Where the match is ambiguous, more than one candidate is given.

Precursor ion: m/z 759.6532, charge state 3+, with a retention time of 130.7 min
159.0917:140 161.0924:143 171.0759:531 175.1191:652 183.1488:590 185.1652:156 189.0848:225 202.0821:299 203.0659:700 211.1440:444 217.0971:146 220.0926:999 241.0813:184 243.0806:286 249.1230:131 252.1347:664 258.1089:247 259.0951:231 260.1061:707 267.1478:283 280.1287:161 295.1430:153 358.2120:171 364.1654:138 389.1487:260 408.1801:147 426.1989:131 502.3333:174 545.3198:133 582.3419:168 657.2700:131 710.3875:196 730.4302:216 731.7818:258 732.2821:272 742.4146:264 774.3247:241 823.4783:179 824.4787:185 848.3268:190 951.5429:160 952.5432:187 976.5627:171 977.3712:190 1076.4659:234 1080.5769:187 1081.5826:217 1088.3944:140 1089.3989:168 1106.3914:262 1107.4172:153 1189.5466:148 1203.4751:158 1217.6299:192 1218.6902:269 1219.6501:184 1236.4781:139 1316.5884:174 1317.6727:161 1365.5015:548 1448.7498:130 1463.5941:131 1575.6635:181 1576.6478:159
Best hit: MQEEGDFDHFEPIFFSTSN, confident
Mass error: +0.4 ppm
Intensity explained: 31%
Cleavages seen: 8 of 18
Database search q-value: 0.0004
Protein's organism: Cupriavidus metallidurans
Residues whose order the peaks leave open: M1-Q2, E4-H9, F14-T17, S18-N19
Peaks accounted for: {"y2-H2O": 202.0821, "y2-NH3": 203.0659, "y2": 220.0926, "b2-NH3": 243.0806, "b2": 260.1061, "internal-PIF": 358.2120, "b3": 389.1487, "b12 2+": 731.7818, "b12 2+ M+1": 732.2821, "b9": 1089.3989, "b10": 1236.4781, "b11": 1365.5015, "b13": 1575.6635}

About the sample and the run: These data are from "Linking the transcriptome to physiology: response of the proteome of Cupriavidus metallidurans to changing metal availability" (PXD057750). Organism of origin: Cupriavidus metallidurans CH34. Sample conditions: medium: Tris-buffered mineral salt medium with sodium gluconate. Protease for the digest: trypsin. Acquisition details: instrument Orbitrap Exploris 480, fragmentation HCD.